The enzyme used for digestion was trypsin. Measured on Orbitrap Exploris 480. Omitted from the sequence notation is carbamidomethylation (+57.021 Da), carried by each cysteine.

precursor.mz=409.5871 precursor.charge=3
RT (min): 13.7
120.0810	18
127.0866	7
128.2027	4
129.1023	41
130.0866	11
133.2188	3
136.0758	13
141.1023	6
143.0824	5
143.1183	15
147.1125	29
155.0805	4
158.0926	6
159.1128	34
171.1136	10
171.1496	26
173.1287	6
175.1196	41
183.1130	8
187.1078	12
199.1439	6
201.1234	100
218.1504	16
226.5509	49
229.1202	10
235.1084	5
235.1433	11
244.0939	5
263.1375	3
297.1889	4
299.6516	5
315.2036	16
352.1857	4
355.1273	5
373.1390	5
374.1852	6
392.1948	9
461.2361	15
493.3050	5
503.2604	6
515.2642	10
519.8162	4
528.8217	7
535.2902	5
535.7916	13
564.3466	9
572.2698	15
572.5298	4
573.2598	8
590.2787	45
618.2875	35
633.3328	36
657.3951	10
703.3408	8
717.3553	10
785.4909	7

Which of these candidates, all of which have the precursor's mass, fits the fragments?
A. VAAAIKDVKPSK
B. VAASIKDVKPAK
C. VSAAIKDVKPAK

B, which is VAASIKDVKPAK.

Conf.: 0.99
Ion assignments: {"129.1023": "y1-H2O", "130.0866": "y1-NH3", "143.1183": "a2", "147.1125": "y1", "171.1136": "b2", "201.1234": "y2-NH3", "218.1504": "y2", "315.2036": "y3", "493.3050": "y9++", "519.8162": "y10-H2O++", "528.8217": "y10++", "564.3466": "y11++", "657.3951": "y6", "785.4909": "y7"}